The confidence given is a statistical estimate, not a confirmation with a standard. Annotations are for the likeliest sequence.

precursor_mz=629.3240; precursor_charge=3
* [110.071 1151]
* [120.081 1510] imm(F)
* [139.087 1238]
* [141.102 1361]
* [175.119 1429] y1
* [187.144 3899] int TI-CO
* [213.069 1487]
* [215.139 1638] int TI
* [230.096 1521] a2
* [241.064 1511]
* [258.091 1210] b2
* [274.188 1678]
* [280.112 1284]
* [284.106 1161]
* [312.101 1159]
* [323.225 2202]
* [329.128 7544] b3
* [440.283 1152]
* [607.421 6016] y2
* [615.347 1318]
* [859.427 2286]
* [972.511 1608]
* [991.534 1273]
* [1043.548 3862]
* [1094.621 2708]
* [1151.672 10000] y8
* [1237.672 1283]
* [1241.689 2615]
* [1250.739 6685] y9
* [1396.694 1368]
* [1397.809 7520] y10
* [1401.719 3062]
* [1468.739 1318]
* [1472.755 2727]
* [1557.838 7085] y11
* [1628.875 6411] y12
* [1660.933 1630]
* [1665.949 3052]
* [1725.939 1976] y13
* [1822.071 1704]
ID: C[Carbamidomethyl]PAC[Carbamidomethyl]FVGTITGDK[TMTpro]R
Est. probability: 0.99
Elemental formula: C74[13C]7H133N21[15N]2O24S2
Theoretical neutral mass: 1884.9511 Da
Error: -0.5 ppm
Matched intensity: 58%
Bond coverage: 8 of 13
Protein match: Phosphoribosylformylglycinamidine synthase (Pfas, D4AB17)
Residues: 584-597
Protein's organism: Rattus norvegicus
Observed mass: 1884.950 Da

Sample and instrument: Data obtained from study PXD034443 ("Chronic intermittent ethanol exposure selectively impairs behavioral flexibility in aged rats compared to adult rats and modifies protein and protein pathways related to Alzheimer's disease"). This sample is of Rattus norvegicus origin. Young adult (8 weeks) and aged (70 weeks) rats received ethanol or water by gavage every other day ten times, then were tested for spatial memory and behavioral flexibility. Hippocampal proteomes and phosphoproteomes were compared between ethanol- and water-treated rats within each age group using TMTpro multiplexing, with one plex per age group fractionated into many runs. Experimental condition: material: hippocampus; time: young adult (8 weeks old at start); tmt mix: ethanol gavage and water gavage rats; fraction: 3. enzyme=trypsin. Mass spectrometer used: Q Exactive HF.